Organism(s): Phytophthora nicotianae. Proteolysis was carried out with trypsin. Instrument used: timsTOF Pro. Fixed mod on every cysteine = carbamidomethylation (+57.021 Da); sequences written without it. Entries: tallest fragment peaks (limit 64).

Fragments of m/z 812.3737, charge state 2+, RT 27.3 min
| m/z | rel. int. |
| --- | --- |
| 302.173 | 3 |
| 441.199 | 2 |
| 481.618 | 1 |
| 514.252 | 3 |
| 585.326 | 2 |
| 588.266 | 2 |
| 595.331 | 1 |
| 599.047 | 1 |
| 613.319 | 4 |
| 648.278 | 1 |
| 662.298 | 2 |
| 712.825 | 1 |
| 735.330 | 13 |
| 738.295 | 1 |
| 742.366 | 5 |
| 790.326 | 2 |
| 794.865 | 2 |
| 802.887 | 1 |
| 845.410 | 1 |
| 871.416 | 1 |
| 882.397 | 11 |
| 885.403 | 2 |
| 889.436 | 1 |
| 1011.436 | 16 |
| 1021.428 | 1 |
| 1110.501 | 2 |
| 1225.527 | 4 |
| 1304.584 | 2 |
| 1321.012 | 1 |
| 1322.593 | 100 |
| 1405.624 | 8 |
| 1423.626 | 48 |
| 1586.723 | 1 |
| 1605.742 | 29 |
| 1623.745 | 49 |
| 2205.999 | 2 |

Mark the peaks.
302.173 → b3+
441.199 → int. PDVE
514.252 → b5+
585.326 → a6+
588.266 → int. PDVEF
613.319 → b6+
735.330 → y7+
742.366 → b7+
871.416 → b8-H2O+
882.397 → y8+
889.436 → b8+
1011.436 → y9+
1110.501 → y10+
1225.527 → y11+
1304.584 → y12-H2O+
1322.593 → y12+
1405.624 → y13-H2O+
1423.626 → y13+
1623.745 → p+

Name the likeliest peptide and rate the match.
SLTPDVEFSTEDAGR (confident)

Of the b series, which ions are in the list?
b3, b5, b6, b7 and b8.

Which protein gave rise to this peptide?
2-isopropylmalate synthase (AM587_10016888, W2GKT1), residues 170 to 184 (not unique: other genes encoding it, 1).